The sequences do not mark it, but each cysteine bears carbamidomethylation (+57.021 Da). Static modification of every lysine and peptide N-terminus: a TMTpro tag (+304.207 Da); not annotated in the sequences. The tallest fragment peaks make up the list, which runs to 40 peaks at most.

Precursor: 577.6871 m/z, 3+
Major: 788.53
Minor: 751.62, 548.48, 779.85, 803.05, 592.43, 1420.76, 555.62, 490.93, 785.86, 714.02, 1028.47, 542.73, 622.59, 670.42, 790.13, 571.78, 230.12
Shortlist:
* STEEKPK | 0.90
Precursor error: -0.1 ppm; Bond coverage: 3 of 6; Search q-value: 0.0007; Species: Mus musculus; Observed mass: 1730.039 Da
Assignments:
490.93 → y3++
548.48 → y2
555.62 → y4++
592.43 → b5++
622.59 → b3
751.62 → b4

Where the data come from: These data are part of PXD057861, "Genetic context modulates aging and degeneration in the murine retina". Taxonomy: Mus musculus. Recorded for this sample: material: retina; mixed conditions: nine mouse strains at 4, 12 and 18 months, both sexes, plus pooled carrier channel. The proteins were cleaved with trypsin. The instrument in this experiment was Orbitrap Eclipse; ions were fragmented by CID. Low-resolution MS/MS; allow 0.5 m/z on fragment masses.